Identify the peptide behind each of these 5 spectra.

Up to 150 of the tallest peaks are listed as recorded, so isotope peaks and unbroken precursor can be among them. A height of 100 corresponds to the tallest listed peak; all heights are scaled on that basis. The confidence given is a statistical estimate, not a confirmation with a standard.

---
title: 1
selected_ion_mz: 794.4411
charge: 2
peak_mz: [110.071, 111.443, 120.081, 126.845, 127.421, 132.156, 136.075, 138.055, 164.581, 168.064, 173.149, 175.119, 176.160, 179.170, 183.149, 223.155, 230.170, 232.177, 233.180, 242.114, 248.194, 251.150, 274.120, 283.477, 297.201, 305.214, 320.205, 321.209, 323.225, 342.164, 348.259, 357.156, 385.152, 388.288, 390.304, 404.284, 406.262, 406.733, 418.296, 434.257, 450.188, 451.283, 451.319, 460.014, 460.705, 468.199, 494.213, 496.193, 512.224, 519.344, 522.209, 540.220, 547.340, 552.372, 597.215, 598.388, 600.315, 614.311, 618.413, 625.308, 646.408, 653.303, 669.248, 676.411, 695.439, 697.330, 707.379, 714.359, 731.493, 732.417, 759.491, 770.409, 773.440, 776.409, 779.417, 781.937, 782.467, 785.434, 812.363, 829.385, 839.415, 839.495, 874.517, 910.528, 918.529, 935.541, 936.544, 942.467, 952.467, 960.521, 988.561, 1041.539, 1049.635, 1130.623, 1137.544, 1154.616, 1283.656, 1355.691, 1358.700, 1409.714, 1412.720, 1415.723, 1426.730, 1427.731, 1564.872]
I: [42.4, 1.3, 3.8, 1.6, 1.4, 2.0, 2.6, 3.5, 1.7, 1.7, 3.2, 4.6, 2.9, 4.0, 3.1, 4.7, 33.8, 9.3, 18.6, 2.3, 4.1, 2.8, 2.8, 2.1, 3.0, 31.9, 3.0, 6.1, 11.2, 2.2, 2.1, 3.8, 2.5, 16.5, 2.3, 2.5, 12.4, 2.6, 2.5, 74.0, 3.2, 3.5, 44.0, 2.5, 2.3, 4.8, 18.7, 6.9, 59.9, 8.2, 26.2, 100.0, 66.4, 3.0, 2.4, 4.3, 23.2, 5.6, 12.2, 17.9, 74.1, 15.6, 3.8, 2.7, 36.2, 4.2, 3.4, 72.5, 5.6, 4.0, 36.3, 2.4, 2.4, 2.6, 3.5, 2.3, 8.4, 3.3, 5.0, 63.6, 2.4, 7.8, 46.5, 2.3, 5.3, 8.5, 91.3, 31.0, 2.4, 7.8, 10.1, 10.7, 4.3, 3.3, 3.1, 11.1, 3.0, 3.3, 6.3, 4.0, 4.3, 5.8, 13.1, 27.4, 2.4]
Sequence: [+304.2071]-ELVLDNC[+45.9877]K[+304.2071]
Estimated confidence: fairly confident
Neutral mass: 1586.868 Da
Ions assigned: [(305.21, "intact tag"), (406.26, "a(1)"), (434.26, "b(1)"), (451.32, "y(1)"), (519.34, "a(2)"), (547.34, "b(2)"), (600.32, "y(2)"), (618.41, "a(3)"), (646.41, "b(3)"), (697.33, "y(3)-NH3"), (714.36, "y(3)"), (731.49, "a(4)"), (759.49, "b(4)"), (785.43, "prec-H2O 2+"), (812.36, "y(4)-NH3"), (829.39, "y(4)"), (874.52, "b(5)"), (942.47, "y(5)"), (988.56, "b(6)"), (1041.54, "y(6)"), (1154.62, "y(7)")]

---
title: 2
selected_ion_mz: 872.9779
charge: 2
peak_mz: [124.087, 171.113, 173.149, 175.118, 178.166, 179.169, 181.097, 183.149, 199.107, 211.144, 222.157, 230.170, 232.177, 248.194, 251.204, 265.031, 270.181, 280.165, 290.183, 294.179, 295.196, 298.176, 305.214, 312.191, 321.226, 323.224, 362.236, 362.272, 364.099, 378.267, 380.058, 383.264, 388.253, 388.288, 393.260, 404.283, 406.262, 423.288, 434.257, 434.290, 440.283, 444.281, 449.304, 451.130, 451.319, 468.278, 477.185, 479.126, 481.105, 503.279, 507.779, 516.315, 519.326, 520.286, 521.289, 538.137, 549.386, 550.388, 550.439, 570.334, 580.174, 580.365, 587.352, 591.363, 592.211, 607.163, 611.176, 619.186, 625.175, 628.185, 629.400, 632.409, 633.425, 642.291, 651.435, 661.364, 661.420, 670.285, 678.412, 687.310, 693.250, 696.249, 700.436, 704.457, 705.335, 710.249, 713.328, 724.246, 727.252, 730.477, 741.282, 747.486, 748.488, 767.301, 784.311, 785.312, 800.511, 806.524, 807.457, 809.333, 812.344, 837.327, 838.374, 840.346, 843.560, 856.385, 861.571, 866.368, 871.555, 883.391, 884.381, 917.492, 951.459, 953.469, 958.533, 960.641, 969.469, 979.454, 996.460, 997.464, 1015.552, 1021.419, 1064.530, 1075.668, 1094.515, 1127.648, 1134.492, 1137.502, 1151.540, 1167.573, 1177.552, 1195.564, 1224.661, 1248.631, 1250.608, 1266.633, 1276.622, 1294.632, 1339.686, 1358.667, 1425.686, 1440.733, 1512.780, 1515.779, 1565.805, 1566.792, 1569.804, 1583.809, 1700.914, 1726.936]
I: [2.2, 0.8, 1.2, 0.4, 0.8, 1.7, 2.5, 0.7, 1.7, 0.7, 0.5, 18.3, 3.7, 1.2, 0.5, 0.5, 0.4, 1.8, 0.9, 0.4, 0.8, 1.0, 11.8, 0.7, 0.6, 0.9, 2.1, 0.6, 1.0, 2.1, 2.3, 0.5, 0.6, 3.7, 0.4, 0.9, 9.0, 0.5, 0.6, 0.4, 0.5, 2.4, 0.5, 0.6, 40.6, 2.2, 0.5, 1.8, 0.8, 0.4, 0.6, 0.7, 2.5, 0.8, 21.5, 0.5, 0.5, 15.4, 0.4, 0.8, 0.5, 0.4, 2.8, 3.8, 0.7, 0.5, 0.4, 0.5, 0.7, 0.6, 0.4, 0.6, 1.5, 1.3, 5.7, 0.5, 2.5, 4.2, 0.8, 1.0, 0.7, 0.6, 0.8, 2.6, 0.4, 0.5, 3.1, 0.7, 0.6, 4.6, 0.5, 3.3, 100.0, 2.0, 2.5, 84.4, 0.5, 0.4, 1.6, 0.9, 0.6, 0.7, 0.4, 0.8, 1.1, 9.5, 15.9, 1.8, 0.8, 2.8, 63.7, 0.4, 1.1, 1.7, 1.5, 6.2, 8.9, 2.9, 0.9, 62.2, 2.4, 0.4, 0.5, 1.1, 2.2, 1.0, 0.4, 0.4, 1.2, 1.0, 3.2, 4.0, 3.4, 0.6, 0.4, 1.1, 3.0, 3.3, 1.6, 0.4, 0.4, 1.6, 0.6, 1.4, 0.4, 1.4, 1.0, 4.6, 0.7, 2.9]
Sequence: [+304.2071]-TDC[+45.9877]DVLPTVK[+304.2071]
Estimated confidence: fairly confident
Protein: Complement factor H (Cfh, P06909)
Neutral mass: 1743.941 Da
Ions assigned: [(171.11, "internal PT-CO"), (181.10, "internal PT-H2O"), (183.15, "internal LP-CO"), (199.11, "internal PT"), (211.14, "internal LP"), (265.03, "internal DC[+45.9877]"), (280.17, "internal PTV-H2O"), (294.18, "internal LPT-H2O"), (298.18, "internal PTV"), (305.21, "intact tag"), (312.19, "internal LPT"), (364.10, "internal C[+45.9877]DV"), (378.27, "a(1)"), (380.06, "internal DC[+45.9877]D"), (406.26, "b(1)"), (434.29, "y(1)-NH3"), (451.32, "y(1)"), (477.19, "internal C[+45.9877]DVL"), (479.13, "internal DC[+45.9877]DV"), (503.28, "b(2)-H2O"), (521.29, "b(2)"), (550.39, "y(2)"), (633.43, "y(3)-H2O"), (642.29, "a(3)"), (651.44, "y(3)"), (670.29, "b(3)"), (730.48, "y(4)-H2O"), (748.49, "y(4)"), (767.30, "b(4)-H2O"), (785.31, "b(4)"), (843.56, "y(5)-H2O"), (856.39, "a(5)"), (861.57, "y(5)"), (866.37, "b(5)-H2O"), (884.38, "b(5)"), (960.64, "y(6)"), (969.47, "a(6)"), (979.45, "b(6)-H2O"), (997.46, "b(6)"), (1075.67, "y(7)"), (1094.52, "b(7)"), (1167.57, "a(8)"), (1177.55, "b(8)-H2O"), (1195.56, "b(8)"), (1224.66, "y(8)"), (1266.63, "a(9)"), (1276.62, "b(9)-H2O"), (1294.63, "b(9)"), (1339.69, "y(9)")]

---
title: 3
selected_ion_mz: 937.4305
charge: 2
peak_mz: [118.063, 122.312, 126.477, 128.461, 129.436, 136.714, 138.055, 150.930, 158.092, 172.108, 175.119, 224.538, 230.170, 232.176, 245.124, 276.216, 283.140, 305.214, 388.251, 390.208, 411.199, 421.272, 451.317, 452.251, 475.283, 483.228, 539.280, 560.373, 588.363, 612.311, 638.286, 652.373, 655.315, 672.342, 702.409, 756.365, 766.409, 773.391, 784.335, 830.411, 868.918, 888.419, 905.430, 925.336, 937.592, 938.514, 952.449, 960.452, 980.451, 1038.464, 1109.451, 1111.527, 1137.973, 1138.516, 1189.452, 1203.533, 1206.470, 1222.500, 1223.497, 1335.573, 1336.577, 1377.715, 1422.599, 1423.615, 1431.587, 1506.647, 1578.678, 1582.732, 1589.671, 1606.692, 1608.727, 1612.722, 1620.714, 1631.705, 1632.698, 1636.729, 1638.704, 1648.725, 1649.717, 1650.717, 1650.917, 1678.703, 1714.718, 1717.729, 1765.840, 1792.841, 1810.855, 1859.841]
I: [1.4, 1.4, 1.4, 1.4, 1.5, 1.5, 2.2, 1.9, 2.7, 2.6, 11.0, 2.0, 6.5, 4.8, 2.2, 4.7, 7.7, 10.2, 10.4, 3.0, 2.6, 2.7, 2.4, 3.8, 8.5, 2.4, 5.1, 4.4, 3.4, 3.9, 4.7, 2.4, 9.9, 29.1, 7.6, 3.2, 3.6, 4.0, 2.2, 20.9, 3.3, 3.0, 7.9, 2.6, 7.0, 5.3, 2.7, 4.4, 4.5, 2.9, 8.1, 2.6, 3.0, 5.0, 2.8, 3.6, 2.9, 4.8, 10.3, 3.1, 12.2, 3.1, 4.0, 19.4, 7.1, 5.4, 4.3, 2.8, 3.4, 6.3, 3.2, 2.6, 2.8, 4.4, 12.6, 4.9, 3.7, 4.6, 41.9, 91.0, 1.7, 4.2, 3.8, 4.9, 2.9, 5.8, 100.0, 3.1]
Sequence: [+304.2071]-M[+15.9949]SINC[+45.9877]EGTPGQQSR
Estimated confidence: fairly confident
Protein: Properdin (Cfp, P11680)
Neutral mass: 1872.846 Da
Ions assigned: [(158.09, "y(1)-NH3"), (175.12, "y(1)"), (245.12, "y(2)-NH3"), (305.21, "intact tag"), (390.21, "y(3)"), (452.25, "b(1)"), (475.28, "b(2)-CH4SO"), (539.28, "b(2)"), (588.36, "b(3)-CH4SO"), (652.37, "b(3)"), (655.32, "y(6)-NH3"), (672.34, "y(6)"), (702.41, "b(4)-CH4SO"), (756.37, "y(7)-NH3"), (766.41, "b(4)"), (773.39, "y(7)"), (830.41, "y(8)"), (905.43, "prec-CH4SO 2+"), (980.45, "b(6)-CH4SO"), (1138.52, "b(8)-CH4SO"), (1222.50, "y(11)"), (1335.57, "y(12)"), (1422.60, "y(13)"), (1612.72, "b(12)")]

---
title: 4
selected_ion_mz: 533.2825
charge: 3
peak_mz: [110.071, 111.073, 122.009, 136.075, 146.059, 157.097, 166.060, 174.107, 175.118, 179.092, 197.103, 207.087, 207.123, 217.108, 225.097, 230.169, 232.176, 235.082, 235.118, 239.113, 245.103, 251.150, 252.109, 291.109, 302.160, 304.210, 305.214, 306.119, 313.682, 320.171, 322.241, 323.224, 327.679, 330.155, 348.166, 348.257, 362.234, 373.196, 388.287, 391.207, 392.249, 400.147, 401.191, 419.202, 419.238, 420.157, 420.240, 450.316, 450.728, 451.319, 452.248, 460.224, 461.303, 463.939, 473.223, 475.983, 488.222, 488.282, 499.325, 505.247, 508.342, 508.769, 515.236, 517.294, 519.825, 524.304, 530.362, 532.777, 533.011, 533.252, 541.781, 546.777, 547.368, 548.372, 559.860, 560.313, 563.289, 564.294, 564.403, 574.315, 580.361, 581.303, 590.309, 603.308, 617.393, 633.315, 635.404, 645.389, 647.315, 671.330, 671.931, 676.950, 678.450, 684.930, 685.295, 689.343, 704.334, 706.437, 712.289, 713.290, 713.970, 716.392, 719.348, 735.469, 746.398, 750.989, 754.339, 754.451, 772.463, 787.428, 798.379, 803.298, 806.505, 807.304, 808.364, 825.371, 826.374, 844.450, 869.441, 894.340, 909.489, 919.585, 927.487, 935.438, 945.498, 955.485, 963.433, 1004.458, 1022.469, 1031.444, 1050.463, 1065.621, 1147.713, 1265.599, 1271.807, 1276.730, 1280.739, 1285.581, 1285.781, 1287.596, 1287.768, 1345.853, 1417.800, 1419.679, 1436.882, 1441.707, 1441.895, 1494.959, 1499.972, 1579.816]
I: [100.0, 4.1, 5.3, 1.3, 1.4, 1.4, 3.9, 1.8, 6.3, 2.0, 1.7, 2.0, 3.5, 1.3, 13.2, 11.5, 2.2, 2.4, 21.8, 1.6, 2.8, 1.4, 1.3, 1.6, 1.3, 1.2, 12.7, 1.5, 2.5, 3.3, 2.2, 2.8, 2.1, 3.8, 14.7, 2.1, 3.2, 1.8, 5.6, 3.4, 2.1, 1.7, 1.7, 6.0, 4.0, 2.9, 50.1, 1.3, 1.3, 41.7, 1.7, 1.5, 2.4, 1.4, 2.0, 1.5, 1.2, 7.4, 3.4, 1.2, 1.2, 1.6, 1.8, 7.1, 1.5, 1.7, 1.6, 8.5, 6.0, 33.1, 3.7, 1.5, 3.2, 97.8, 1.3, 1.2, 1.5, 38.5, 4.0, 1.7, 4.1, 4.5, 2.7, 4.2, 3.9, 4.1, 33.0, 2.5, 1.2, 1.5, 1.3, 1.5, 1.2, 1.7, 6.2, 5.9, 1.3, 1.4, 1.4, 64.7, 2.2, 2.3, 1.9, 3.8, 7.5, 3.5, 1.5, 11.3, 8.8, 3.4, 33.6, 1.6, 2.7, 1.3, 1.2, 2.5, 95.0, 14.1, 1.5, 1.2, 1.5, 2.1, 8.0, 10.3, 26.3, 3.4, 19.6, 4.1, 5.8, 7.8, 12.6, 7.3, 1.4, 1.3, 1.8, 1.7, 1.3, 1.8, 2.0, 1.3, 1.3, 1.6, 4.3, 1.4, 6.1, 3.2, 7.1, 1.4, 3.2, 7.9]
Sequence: [+304.2071]-GSDC[+45.9877]LHSPK[+304.2071]
Estimated confidence: fairly confident
Protein: Nascent polypeptide-associated complex subunit alpha, muscle-specific form (Naca, P70670)
Neutral mass: 1596.826 Da
Ions assigned: [(110.07, "immonium H"), (111.07, "immonium H M+1"), (197.10, "internal HS-CO"), (207.09, "internal HS-H2O"), (225.10, "internal HS"), (251.15, "internal LH"), (305.21, "intact tag"), (362.23, "b(1)"), (400.15, "internal C[+45.9877]LH"), (451.32, "y(1)"), (508.77, "y(6)-H2O 2+"), (530.36, "y(2)-H2O"), (548.37, "y(2)"), (564.29, "b(3)"), (617.39, "y(3)-H2O"), (635.40, "y(3)"), (685.30, "a(4)"), (713.29, "b(4)"), (754.45, "y(4)-H2O"), (772.46, "y(4)"), (798.38, "a(5)"), (808.36, "b(5)-H2O"), (826.37, "b(5)"), (935.44, "a(6)"), (963.43, "b(6)"), (1022.47, "a(7)"), (1050.46, "b(7)")]

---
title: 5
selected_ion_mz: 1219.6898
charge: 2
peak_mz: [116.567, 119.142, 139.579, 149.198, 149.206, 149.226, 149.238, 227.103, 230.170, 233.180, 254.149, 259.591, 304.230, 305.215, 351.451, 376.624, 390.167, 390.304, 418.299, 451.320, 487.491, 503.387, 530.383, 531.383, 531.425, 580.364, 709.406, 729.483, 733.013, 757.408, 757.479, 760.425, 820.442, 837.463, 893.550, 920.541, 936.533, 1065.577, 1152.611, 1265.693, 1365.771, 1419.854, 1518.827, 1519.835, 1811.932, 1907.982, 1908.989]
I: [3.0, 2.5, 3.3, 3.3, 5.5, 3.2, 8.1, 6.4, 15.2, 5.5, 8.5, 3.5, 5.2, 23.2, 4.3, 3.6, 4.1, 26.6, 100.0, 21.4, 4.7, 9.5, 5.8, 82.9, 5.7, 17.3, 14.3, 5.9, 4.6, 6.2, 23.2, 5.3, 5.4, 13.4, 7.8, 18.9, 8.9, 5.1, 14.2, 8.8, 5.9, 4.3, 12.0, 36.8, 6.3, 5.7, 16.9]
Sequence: (+304.21)-LLPEYPGVLSEVQEEK(+304.21)
Estimated confidence: confident
Modified residues: a TMTpro tag on the N-terminus and a TMTpro tag on K16
Elemental formula: C99[13C]14H182N20[15N]4O34
Calculated mass: 2437.3601 Da
Protein: Dihydrofolate reductase (Dhfr, P00375)
Neutral mass: 2437.365 Da
Ions assigned: [(227.10, "internal PE"), (254.15, "internal PGV"), (305.22, "intact tag"), (390.17, "internal PEY"), (390.30, "a(1)"), (418.30, "b(1)"), (451.32, "y(1)"), (503.39, "a(2)"), (531.38, "b(2)"), (580.36, "y(2)"), (709.41, "y(3)"), (729.48, "a(4)"), (757.48, "b(4)"), (820.44, "y(4)-NH3"), (837.46, "y(4)"), (920.54, "b(5)"), (936.53, "y(5)"), (1065.58, "y(6)"), (1152.61, "y(7)"), (1265.69, "y(8)"), (1518.83, "y(11)"), (1907.98, "y(14)")]

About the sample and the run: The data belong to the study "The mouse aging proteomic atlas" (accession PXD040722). The sample was taken from Mus musculus. Proteins were proteolysed with trypsin. Run on Orbitrap Fusion Lumos.